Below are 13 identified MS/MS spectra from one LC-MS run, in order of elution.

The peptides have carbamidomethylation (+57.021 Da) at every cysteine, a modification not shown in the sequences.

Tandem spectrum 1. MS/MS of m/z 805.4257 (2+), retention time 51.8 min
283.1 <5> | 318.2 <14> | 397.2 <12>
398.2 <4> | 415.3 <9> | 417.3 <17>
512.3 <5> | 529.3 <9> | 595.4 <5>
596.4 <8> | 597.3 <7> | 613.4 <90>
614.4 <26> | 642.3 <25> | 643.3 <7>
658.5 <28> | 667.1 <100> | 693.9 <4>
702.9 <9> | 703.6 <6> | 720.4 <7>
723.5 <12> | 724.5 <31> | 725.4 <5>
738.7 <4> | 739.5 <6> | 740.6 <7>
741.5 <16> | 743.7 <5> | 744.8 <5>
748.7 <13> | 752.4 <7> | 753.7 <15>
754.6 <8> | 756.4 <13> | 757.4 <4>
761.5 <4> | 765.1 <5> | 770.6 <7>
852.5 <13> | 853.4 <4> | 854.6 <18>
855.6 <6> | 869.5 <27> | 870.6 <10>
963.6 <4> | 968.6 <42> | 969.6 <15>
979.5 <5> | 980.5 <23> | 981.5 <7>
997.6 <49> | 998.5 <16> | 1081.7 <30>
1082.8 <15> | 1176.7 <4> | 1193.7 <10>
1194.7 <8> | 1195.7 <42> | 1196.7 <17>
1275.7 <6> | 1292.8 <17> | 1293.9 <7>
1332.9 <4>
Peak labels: 318.2 [y3 +GNK], 417.3 [y4 +V], 613.4 [y6 +PV], 741.5 [y7 +Q], 854.6 [y8 +I], 968.6 [y9 +N], 1081.7 [y10 +L], 1195.7 [y11 +N], 667.1 [y12++ +H], 748.7 [y13++ +Y], 415.3 [b3 +NYH], 529.3 [b4 +N], 642.3 [b5 +L], 756.4 [b6 +N], 869.5 [b7 +I], 997.6 [b8 +Q], 1193.7 [b10 +PV], 1292.8 [b11 +V], 595.4 [y6-H2O], 596.4 [y6-NH3], 724.5 [y7-NH3], 397.2 [b3-H2O], 512.3 [b4-NH3], 852.5 [b7-NH3], 979.5 [b8-H2O], 980.5 [b8-NH3], 1176.7 [b10-NH3], 1275.7 [b11-NH3], 723.5 [y7-H2O or b13-H2O++], 643.3 [b5 isotope], 725.4 [y7-NH3 isotope], 757.4 [b6 isotope], 853.4 [b7-NH3 isotope], 855.6 [y8 isotope], 870.6 [b7 isotope], 969.6 [y9 isotope], 981.5 [b8-NH3 isotope], 998.5 [b8 isotope], 1082.8 [y10 isotope], 1194.7 [b10 isotope], 1196.7 [y11 isotope], 1293.9 [b11 isotope]
Assignment: NYHNLNIQPVVGNK
Confidence: 99%
Chemical formula: C71H112N22O21 | Cleavages seen: 10 of 13 | Protein match: PDxFFG protein (mhp165, Q601N7) | Protein positions: 1804-1817 | Order not shown by the fragments: P9-V10, G12-K14

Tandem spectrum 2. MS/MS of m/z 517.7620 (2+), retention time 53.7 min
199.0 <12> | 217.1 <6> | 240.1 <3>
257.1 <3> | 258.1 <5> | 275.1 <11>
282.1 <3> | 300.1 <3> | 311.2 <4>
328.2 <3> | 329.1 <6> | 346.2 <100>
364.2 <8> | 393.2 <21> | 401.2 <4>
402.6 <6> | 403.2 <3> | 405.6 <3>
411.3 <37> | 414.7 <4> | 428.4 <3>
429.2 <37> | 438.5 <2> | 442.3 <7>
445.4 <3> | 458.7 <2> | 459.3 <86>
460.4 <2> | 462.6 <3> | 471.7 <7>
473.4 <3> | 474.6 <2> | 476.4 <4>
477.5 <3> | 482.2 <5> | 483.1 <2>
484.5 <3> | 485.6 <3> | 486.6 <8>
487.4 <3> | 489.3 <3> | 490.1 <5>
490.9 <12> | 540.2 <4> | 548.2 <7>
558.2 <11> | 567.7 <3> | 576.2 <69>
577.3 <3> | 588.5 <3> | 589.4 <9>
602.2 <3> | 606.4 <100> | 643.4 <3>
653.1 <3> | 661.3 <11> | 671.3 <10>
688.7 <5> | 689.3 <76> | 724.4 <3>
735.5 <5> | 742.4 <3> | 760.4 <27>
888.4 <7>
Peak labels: 275.1 [y2 +QK], 346.2 [y3 +A], 459.3 [y4 +I], 606.4 [y5 +F], 735.5 [y6 +E], 300.1 [b3 +[-17.0265]-QTS], 429.2 [b4 +E], 576.2 [b5 +F], 689.3 [b6 +I], 760.4 [b7 +A], 888.4 [b8 +Q], 258.1 [y2-NH3], 328.2 [y3-H2O], 329.1 [y3-NH3], 442.3 [y4-NH3], 589.4 [y5-NH3], 282.1 [b3-H2O], 558.2 [b5-H2O], 671.3 [b6-H2O], 742.4 [b7-H2O], 401.2 [a4], 548.2 [a5], 661.3 [a6], 460.4 [y4 isotope], 577.3 [b5 isotope]
Assignment: [-17.0265]-QTSEFIAQK
Confidence: 99%
Chemical formula: C46H71N11O16 | Cleavages seen: 6 of 8 | Protein match: Surface lipoprotein (p65, Q5ZZN0) | Protein positions: 397-405 | Order not shown by the fragments: Q1-S3

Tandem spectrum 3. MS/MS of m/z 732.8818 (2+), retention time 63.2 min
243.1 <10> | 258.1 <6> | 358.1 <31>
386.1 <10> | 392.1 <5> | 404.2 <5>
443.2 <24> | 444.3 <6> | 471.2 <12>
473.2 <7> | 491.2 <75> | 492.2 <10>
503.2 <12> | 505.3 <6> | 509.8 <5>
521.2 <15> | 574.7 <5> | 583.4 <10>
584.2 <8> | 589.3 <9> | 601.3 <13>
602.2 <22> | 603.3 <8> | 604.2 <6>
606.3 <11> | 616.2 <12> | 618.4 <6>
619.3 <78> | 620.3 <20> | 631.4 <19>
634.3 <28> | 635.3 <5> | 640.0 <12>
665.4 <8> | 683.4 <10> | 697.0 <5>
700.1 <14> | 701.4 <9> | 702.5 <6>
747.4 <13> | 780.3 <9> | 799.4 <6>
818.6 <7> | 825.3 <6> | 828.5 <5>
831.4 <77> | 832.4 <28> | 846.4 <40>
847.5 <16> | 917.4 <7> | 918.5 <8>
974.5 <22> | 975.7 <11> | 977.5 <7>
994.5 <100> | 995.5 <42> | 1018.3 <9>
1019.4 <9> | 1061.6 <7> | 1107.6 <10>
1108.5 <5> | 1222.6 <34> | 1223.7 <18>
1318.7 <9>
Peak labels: 404.2 [y3 +QEK], 491.2 [y4 +S], 619.3 [y5 +Q], 831.4 [y7 +LV], 994.5 [y8 +Y], 1107.6 [y9 +I], 1222.6 [y10 +D], 243.1 [b2 +IE], 358.1 [b3 +D], 471.2 [b4 +I], 634.3 [b5 +Y], 747.4 [b6 +L], 846.4 [b7 +V], 974.5 [b8 +Q], 1061.6 [b9 +S], 1318.7 [b11 +QE], 258.1 [y2-H2O], 386.1 [y3-H2O], 473.2 [y4-H2O], 601.3 [y5-H2O], 602.2 [y5-NH3], 701.4 [y6-NH3], 977.5 [y8-NH3], 616.2 [b5-H2O], 828.5 [b7-H2O], 443.2 [a4], 606.3 [a5], 492.2 [y4 isotope], 603.3 [y5-NH3 isotope], 620.3 [y5 isotope], 635.3 [b5 isotope], 702.5 [y6-NH3 isotope], 832.4 [y7 isotope], 847.5 [b7 isotope], 975.7 [b8 isotope], 995.5 [y8 isotope], 1108.5 [y9 isotope], 1223.7 [y10 isotope]
Assignment: IEDIYLVQSQEK
Confidence: 99%
Chemical formula: C65H105N15O23 | Cleavages seen: 9 of 11 | Protein match: Uncharacterized protein (mhp438, Q600L7) | Protein positions: 214-225 | Order not shown by the fragments: I1-E2, Q10-E11

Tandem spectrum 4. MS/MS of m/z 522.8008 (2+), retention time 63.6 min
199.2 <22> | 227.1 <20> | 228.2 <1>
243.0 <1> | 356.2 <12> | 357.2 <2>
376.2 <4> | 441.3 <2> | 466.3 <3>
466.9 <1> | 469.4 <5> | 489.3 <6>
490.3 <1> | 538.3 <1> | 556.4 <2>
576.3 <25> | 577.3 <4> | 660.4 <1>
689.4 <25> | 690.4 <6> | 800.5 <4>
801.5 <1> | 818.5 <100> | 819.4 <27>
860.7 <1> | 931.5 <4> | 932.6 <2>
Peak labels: 376.2 [y3 +NDK], 489.3 [y4 +L], 576.3 [y5 +S], 689.4 [y6 +I], 818.5 [y7 +E], 931.5 [y8 +I], 466.3 [y8++], 227.1 [b2 +II], 356.2 [b3 +E], 469.4 [b4 +I], 556.4 [b5 +S], 800.5 [y7-H2O], 538.3 [b5-H2O], 199.2 [a2], 441.3 [a4], 357.2 [b3 isotope], 490.3 [y4 isotope], 577.3 [y5 isotope], 690.4 [y6 isotope], 801.5 [y7-H2O isotope], 819.4 [y7 isotope], 932.6 [y8 isotope]
Assignment: IIEISLNDK
Confidence: 99%
Chemical formula: C46H81N11O16 | Cleavages seen: 6 of 8 | Protein match: L-lactate dehydrogenase (ldh, P0C0J2) | Protein positions: 284-292 | Order not shown by the fragments: N7-K9

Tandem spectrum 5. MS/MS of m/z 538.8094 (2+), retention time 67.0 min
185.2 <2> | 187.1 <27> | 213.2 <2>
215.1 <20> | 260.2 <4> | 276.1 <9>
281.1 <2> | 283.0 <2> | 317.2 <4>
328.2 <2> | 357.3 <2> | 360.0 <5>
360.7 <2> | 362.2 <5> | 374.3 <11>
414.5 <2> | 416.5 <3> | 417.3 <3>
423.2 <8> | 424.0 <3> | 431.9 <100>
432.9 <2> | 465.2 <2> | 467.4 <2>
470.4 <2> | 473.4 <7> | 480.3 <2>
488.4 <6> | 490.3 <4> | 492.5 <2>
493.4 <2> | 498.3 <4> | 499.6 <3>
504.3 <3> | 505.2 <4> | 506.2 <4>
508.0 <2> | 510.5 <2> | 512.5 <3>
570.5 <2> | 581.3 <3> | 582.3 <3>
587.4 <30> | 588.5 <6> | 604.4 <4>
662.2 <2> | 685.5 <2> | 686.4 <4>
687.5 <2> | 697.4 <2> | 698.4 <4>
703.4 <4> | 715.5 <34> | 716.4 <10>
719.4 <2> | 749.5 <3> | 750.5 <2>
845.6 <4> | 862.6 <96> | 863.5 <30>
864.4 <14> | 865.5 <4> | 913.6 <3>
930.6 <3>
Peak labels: 260.2 [y2 +LK], 374.3 [y3 +N], 587.4 [y5 +NV], 715.5 [y6 +Q], 862.6 [y7 +F], 431.9 [y7++], 488.4 [y8++ +L], 215.1 [b2 +TL], 362.2 [b3 +F], 490.3 [b4 +Q], 604.4 [b5 +N], 703.4 [b6 +V], 930.6 [b8 +NL], 357.3 [y3-NH3], 698.4 [y6-NH3], 686.4 [b6-NH3], 187.1 [a2], 588.5 [y5 isotope], 687.5 [b6-NH3 isotope], 716.4 [y6 isotope], 863.5 [y7 isotope]
Assignment: TLFQNVNLK
Confidence: 99%
Chemical formula: C49H81N13O14 | Cleavages seen: 8 of 8 | Protein match: ABC transporter ATP binding protein (mhp171, Q601N1) | Protein positions: 15-23 | Order not shown by the fragments: none

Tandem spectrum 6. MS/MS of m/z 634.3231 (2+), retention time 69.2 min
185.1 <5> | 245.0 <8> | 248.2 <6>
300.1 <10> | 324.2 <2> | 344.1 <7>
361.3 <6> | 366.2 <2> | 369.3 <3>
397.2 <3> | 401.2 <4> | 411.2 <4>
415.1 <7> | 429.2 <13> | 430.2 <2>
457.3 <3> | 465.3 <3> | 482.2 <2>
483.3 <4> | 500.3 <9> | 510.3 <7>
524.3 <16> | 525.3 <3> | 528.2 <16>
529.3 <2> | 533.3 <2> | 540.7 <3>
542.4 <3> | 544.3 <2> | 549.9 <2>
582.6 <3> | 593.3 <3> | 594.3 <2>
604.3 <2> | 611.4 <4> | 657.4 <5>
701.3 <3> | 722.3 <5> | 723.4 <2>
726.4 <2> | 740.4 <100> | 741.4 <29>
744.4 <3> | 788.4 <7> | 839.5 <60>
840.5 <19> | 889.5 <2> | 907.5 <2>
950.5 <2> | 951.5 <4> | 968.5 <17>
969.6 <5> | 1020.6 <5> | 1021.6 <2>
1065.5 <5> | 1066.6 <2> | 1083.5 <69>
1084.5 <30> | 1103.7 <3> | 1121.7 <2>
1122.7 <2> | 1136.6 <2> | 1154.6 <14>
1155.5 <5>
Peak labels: 248.2 [y2 +TK], 361.3 [y3 +L], 524.3 [y4 +Y], 611.4 [y5 +S], 740.4 [y6 +E], 839.5 [y7 +V], 968.5 [y8 +E], 1083.5 [y9 +D], 542.4 [y9++], 1154.6 [y10 +A], 185.1 [b2 +LA], 300.1 [b3 +D], 429.2 [b4 +E], 528.2 [b5 +V], 657.4 [b6 +E], 744.4 [b7 +S], 907.5 [b8 +Y], 1020.6 [b9 +L], 593.3 [y5-H2O], 722.3 [y6-H2O], 950.5 [y8-H2O], 951.5 [y8-NH3], 1065.5 [y9-H2O], 1136.6 [y10-H2O], 510.3 [b5-H2O], 726.4 [b7-H2O], 889.5 [b8-H2O], 1103.7 [b10-H2O], 401.2 [a4], 500.3 [a5], 430.2 [b4 isotope], 525.3 [y4 isotope], 529.3 [b5 isotope], 741.4 [y6 isotope], 840.5 [y7 isotope], 969.6 [y8 isotope], 1021.6 [b9 isotope], 1066.6 [y9-H2O isotope], 1084.5 [y9 isotope], 1155.5 [y10 isotope]
Assignment: LADEVESYLTK
Confidence: 99%
Chemical formula: C56H90N12O21 | Cleavages seen: 9 of 10 | Protein match: Oligopeptidase F (pepF, Q600D5) | Protein positions: 147-157 | Order not shown by the fragments: T10-K11

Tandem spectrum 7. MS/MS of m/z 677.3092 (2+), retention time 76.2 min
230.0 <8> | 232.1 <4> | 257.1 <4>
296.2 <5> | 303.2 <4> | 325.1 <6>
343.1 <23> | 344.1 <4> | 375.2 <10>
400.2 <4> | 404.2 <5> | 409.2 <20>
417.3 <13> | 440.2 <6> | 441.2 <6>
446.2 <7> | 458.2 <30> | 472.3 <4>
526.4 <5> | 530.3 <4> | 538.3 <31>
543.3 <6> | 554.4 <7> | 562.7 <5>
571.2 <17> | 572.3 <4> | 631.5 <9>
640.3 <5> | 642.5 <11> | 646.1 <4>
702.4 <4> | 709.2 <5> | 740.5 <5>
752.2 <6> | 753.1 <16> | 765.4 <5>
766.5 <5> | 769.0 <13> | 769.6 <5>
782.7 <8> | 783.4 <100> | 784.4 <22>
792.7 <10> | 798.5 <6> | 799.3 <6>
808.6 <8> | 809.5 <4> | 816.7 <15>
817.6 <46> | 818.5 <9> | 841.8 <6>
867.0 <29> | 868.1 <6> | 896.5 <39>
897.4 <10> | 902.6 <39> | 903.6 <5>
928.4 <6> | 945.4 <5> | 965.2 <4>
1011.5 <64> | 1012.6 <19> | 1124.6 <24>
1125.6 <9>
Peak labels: 409.2 [y3 +SFR], 538.3 [y4 +E], 783.4 [y6 +NM], 896.5 [y7 +I], 1011.5 [y8 +D], 1124.6 [y9 +L], 230.0 [b2 +ND], 343.1 [b3 +L], 458.2 [b4 +D], 571.2 [b5 +I], 945.4 [b8 +NME], 765.4 [y6-H2O], 325.1 [b3-H2O], 440.2 [b4-H2O], 441.2 [b4-NH3], 928.4 [b8-NH3], 543.3 [a5], 572.3 [b5 isotope], 784.4 [y6 isotope], 897.4 [y7 isotope], 1012.6 [y8 isotope], 1125.6 [y9 isotope]
Assignment: NDLDINMESFR
Confidence: 99%
Chemical formula: C56H88N16O21S | Cleavages seen: 6 of 10 | Protein match: Uncharacterized protein (mhp313, Q600Z0) | Protein positions: 305-315 | Order not shown by the fragments: N1-D2, N6-M7, S9-R11

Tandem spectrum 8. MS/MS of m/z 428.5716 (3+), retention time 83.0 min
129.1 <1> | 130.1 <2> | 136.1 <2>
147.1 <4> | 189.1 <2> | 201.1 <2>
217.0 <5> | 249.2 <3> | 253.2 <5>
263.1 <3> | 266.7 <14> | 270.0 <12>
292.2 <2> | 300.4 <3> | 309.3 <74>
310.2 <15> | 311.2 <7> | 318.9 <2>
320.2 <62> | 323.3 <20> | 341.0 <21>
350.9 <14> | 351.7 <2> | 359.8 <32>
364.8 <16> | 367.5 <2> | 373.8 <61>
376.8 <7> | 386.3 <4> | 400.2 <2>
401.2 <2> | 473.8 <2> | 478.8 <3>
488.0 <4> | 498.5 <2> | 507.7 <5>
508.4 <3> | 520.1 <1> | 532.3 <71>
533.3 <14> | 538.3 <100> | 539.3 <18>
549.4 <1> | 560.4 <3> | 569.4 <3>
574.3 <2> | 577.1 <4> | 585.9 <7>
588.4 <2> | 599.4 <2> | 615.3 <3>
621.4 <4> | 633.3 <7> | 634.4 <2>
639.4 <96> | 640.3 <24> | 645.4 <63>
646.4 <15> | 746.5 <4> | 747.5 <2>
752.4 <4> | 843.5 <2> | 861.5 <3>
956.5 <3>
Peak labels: 147.1 [y1 +K], 310.2 [y2 +Y], 538.3 [y4 +DL], 270.0 [y4++], 639.4 [y5 +T], 320.2 [y5++], 752.4 [y6 +I], 376.8 [y6++], 507.7 [y8++ +FD], 585.9 [y9++ +R], 532.3 [b4], 266.7 [b4++], 645.4 [b5 +I], 323.3 [b5++], 746.5 [b6 +T], 373.8 [b6++], 861.5 [b7 +D], 488.0 [b8++ +L], 569.4 [b9++ +Y], 130.1 [y1-NH3], 292.2 [y2-H2O], 253.2 [b2-NH3], 364.8 [b6-H2O++], 843.5 [b7-H2O], 956.5 [b8-H2O], 478.8 [b8-H2O++], 136.1 [imm Y], 533.3 [b4 isotope], 539.3 [y4 isotope], 640.3 [y5 isotope], 646.4 [b5 isotope], 747.5 [b6 isotope]
Assignment: IRFDITDLYK
Confidence: 99%
Chemical formula: C60H94N14O17 | Cleavages seen: 8 of 9 | Protein match: DUF1410 domain-containing protein (mhp446, Q600K9) | Protein positions: 899-908 | Order not shown by the fragments: F3-D4

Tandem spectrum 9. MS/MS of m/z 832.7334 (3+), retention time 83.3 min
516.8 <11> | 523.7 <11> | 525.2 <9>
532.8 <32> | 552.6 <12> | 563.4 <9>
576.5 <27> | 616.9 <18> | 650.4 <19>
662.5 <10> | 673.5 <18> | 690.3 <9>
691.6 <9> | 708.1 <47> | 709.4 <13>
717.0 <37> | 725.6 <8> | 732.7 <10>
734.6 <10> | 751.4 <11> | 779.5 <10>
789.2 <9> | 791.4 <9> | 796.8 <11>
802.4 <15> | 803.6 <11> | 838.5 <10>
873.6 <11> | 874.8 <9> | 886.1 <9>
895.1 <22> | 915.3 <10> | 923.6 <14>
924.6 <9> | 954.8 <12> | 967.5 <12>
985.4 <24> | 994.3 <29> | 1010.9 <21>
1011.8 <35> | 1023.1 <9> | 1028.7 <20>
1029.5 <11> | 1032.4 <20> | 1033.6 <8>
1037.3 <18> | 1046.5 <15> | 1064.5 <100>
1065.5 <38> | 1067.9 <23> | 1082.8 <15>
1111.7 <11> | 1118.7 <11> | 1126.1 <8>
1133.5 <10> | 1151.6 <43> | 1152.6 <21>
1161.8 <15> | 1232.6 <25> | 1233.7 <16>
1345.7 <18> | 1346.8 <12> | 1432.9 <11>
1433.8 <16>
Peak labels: 563.4 [y5], 650.4 [y6 +S], 751.4 [y7 +T], 838.5 [y8 +S], 967.5 [y9 +E], 1064.5 [y10 +P], 532.8 [y10++], 1151.6 [y11 +S], 576.5 [y11++], 895.1 [y17++], 994.3 [y19++ +PT], 1232.6 [b11], 616.9 [b11++], 1345.7 [b12 +I], 673.5 [b12++], 717.0 [b13++ +S], 873.6 [b16++ +PES], 1082.8 [b20++], 1126.1 [b21++ +S], 1161.8 [b22++ +A], 1046.5 [y10-H2O], 690.3 [b6-H2O], 708.1 [b13-H2O++], 1023.1 [b19-H2O++], 1032.4 [b9 or b19++], 1065.5 [y10 isotope], 1152.6 [y11 isotope], 1233.7 [b11 isotope], 1346.8 [b12 isotope]
Assignment: QFFSPTPNLAEISPESTSETSAR
Confidence: 99%
Chemical formula: C108H166N28O40 | Cleavages seen: 13 of 22 | Protein match: DUF1410 domain-containing protein (mhp446, Q600K9) | Protein positions: 1375-1397 | Order not shown by the fragments: Q1-S4, P5-T6, P7-E11, E19-T20

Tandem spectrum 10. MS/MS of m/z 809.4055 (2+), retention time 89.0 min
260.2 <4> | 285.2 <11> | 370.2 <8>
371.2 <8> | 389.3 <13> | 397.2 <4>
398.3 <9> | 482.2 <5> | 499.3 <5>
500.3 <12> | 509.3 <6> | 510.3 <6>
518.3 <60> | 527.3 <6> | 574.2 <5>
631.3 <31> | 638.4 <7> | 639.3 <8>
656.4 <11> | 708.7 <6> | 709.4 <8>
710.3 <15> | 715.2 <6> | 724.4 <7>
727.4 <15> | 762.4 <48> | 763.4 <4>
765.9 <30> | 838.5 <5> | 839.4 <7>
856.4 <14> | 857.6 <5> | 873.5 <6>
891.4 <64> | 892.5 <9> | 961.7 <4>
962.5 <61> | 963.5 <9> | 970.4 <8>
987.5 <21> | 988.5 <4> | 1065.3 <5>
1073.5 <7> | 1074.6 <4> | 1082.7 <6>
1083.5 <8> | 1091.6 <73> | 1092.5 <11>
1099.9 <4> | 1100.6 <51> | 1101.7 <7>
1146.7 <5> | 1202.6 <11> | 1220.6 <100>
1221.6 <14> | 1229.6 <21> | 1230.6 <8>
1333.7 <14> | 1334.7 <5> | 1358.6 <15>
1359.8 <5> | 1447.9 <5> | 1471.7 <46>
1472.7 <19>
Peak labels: 260.2 [y2 +IK], 389.3 [y3 +E], 518.3 [y4 +E], 631.3 [y5 +L], 762.4 [y6 +M], 891.4 [y7 +E], 962.5 [y8 +A], 1091.6 [y9 +E], 1220.6 [y10 +E], 1333.7 [y11 +I], 724.4 [y12++ +N], 285.2 [b3 +GLN], 398.3 [b4 +I], 527.3 [b5 +E], 656.4 [b6 +E], 727.4 [b7 +A], 856.4 [b8 +E], 987.5 [b9 +M], 1100.6 [b10 +L], 1229.6 [b11 +E], 1358.6 [b12 +E], 1471.7 [b13 +I], 500.3 [y4-H2O], 873.5 [y7-H2O], 1073.5 [y9-H2O], 1202.6 [y10-H2O], 509.3 [b5-H2O], 510.3 [b5-NH3], 638.4 [b6-H2O], 639.3 [b6-NH3], 709.4 [b7-H2O], 710.3 [b7-NH3], 838.5 [b8-H2O], 839.4 [b8-NH3], 970.4 [b9-NH3], 1082.7 [b10-H2O], 1083.5 [b10-NH3], 370.2 [a4], 499.3 [a5], 763.4 [y6 isotope], 857.6 [b8 isotope], 892.5 [y7 isotope], 963.5 [y8 isotope], 988.5 [b9 isotope], 1092.5 [y9 isotope], 1101.7 [b10 isotope], 1221.6 [y10 isotope], 1230.6 [b11 isotope], 1334.7 [y11 isotope], 1359.8 [b12 isotope], 1472.7 [b13 isotope]
Assignment: GLNIEEAEMLEEIK
Confidence: 99%
Chemical formula: C69H116N16O26S | Cleavages seen: 12 of 13 | Protein match: P146 adhesin like-protein, p97 paralog (p146, Q5ZZM3) | Protein positions: 301-314 | Order not shown by the fragments: G1-L2

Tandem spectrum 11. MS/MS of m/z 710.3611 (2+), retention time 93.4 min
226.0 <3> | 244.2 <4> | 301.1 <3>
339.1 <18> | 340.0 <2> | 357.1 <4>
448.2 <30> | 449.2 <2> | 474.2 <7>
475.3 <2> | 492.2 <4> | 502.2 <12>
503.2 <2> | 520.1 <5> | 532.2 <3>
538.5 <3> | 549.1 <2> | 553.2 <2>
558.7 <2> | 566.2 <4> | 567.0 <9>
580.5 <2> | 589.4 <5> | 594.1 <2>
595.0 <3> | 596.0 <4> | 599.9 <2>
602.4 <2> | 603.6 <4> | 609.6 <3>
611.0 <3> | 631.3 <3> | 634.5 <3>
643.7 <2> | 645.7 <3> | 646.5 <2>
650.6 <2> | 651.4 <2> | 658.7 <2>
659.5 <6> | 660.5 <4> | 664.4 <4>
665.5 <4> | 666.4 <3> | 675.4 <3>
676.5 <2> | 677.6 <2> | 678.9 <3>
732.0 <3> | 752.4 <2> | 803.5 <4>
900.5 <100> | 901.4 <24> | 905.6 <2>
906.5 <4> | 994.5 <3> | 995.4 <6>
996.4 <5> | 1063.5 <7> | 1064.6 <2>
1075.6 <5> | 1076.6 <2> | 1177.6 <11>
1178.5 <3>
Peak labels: 803.5 [y6], 900.5 [y7 +P], 1063.5 [y8 +Y], 532.2 [y8++], 1177.6 [y9 +N], 357.1 [b3 +EIN], 339.1 [b3-H2O], 492.2 [a4], 502.2 [b4-H2O or y4], 901.4 [y7 isotope], 1064.6 [y8 isotope], 1178.5 [y9 isotope]
Assignment: EINYPDWLEIK
Confidence: 99%
Chemical formula: C67H98N14O20 | Cleavages seen: 4 of 10 | Protein match: Dehydrogenase (mhp144, Q601Q7) | Protein positions: 337-347 | Order not shown by the fragments: E1-I2, D6-K11

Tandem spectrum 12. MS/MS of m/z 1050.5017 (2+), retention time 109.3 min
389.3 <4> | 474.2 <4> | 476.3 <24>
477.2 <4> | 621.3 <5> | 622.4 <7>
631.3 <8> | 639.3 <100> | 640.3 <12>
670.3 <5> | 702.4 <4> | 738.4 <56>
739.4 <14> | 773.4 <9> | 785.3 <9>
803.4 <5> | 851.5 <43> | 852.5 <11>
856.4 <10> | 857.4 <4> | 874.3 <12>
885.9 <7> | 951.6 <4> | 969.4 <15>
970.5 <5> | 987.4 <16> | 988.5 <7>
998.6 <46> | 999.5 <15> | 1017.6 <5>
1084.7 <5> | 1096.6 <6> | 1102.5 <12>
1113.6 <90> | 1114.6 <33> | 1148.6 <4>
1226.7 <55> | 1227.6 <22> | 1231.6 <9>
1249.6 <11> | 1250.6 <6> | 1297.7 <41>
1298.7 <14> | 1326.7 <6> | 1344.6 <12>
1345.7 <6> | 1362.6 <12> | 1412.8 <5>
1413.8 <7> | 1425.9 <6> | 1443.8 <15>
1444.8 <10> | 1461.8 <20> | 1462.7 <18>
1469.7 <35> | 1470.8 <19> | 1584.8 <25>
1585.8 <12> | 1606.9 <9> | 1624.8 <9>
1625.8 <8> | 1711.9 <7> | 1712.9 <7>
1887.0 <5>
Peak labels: 389.3 [y3 +NQK], 476.3 [y4 +S], 639.3 [y5 +Y], 738.4 [y6 +V], 851.5 [y7 +L], 998.6 [y8 +F], 1113.6 [y9 +D], 1226.7 [y10 +L], 1297.7 [y11 +A], 1412.8 [y12 +D], 1469.7 [y13 +G], 1584.8 [y14 +D], 885.9 [y15++ +W], 631.3 [b5], 803.4 [b7 +GD], 874.3 [b8 +A], 987.4 [b9 +L], 1102.5 [b10 +D], 1249.6 [b11 +F], 1362.6 [b12 +L], 1461.8 [b13 +V], 1624.8 [b14 +Y], 1711.9 [b15 +S], 621.3 [y5-H2O], 622.4 [y5-NH3], 1096.6 [y9-NH3], 670.3 [b6-H2O], 785.3 [b7-H2O], 856.4 [b8-H2O], 969.4 [b9-H2O], 1231.6 [b11-H2O], 1344.6 [b12-H2O], 1443.8 [b13-H2O], 1606.9 [b14-H2O], 477.2 [y4 isotope], 640.3 [y5 isotope], 739.4 [y6 isotope], 852.5 [y7 isotope], 857.4 [b8-H2O isotope], 988.5 [b9 isotope], 999.5 [y8 isotope], 1114.6 [y9 isotope], 1227.6 [y10 isotope], 1250.6 [b11 isotope], 1298.7 [y11 isotope], 1345.7 [b12-H2O isotope], 1444.8 [b13-H2O isotope], 1462.7 [b13 isotope], 1470.8 [y13 isotope], 1585.8 [y14 isotope], 1625.8 [b14 isotope], 1712.9 [b15 isotope]
Assignment: TLDWDGDALDFLVYSNQK
Confidence: 99%
Chemical formula: C95H138N22O32 | Cleavages seen: 13 of 17 | Protein match: Inorganic pyrophosphatase (ppa, Q5ZZT5) | Protein positions: 51-68 | Order not shown by the fragments: T1-D3, N16-K18

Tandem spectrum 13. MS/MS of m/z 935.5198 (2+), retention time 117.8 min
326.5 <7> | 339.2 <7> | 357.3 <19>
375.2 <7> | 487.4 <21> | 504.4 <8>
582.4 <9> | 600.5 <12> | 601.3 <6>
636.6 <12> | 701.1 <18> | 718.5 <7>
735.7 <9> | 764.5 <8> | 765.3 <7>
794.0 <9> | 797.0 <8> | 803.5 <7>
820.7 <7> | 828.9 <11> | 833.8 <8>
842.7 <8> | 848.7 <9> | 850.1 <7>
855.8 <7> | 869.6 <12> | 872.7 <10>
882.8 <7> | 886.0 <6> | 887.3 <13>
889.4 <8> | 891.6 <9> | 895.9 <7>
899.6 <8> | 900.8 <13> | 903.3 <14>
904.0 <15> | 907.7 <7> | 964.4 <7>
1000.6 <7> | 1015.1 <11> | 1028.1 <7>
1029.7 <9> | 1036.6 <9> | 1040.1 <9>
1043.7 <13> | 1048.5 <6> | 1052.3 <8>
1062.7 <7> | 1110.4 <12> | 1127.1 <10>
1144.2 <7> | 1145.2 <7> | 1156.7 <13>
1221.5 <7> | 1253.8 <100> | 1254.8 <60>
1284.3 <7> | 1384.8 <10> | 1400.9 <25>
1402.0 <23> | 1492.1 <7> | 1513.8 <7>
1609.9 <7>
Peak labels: 487.4 [y4], 600.5 [y5 +I], 1156.7 [y10], 1253.8 [y11 +P], 1400.9 [y12 +F], 701.1 [y12++], 357.3 [b3 +INE], 1043.7 [b9], 582.4 [y5-H2O], 339.2 [b3-H2O], 1254.8 [y11 isotope], 1402.0 [y12 isotope]
Assignment: INEIFPELSNLILQAR
Confidence: 90%
Chemical formula: C85H140N22O25 | Cleavages seen: 7 of 15 | Protein match: Uncharacterized protein (mhp107, Q601U4) | Protein positions: 234-249 | Order not shown by the fragments: I1-E3, E7-S9, N10-L11, L13-R16

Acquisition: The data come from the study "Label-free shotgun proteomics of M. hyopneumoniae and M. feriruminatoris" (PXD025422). The study's record names Mesomycoplasma hyopneumoniae 232 and Mycoplasma feriruminatoris. Experimental condition: strain: 232; material: cells; medium: Hayflick medium without glucose with 0.5% sodium pyruvate; time: 48 h growth. The proteins were cleaved with trypsin. MS/MS on LTQ Orbitrap Velos, fragmentation by CID. Low-resolution MS/MS; allow 0.5 m/z on fragment masses.